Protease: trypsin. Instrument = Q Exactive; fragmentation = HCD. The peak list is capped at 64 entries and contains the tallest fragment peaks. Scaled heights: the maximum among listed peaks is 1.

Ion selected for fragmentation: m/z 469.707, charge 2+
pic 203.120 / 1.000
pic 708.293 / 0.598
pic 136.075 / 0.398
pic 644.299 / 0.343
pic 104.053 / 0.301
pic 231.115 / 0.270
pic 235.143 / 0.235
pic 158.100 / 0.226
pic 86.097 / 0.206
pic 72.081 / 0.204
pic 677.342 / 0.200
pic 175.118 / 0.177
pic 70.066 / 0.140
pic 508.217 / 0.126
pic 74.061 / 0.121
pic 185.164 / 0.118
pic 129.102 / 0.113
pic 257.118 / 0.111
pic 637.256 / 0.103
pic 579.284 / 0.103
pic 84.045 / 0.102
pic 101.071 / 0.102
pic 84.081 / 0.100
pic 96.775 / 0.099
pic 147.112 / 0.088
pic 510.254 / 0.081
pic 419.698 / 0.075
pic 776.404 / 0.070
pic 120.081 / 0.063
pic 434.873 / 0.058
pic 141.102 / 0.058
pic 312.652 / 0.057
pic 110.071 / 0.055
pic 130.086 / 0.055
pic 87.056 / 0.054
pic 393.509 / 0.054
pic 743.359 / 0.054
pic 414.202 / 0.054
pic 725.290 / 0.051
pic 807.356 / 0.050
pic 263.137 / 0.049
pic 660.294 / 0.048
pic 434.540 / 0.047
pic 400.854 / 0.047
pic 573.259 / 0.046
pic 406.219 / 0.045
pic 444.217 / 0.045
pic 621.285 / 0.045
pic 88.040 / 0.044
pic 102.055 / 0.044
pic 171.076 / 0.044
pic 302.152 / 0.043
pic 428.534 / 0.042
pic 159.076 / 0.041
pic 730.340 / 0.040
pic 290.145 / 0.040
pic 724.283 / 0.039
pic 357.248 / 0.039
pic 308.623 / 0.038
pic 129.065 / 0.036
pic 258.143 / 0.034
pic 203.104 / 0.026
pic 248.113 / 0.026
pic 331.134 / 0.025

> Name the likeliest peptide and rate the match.
- MVAEAM(ox)DR - 0.99

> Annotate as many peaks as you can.
175.118 is y1 +R, 290.145 is y2 +D, 508.217 is y4 +AM(ox), 637.256 is y5 +E, 708.293 is y6 +A, 807.356 is y7 +V, 231.115 is b2 +MV, 302.152 is b3 +A, 444.217 is y4-CH4SO, 573.259 is y5-CH4SO, 644.299 is y6-CH4SO, 203.120 is a2, 72.081 is imm. V, 84.045 is imm. E-H2O, 88.040 is imm. D, 102.055 is imm. E, 104.053 is imm. M

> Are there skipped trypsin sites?
None present.

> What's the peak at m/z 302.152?
m/z 302.152 = b3; the first 3 residues (MVA), charge 1+.

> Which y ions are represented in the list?
y1, y2, y4, y5, y6 and y7.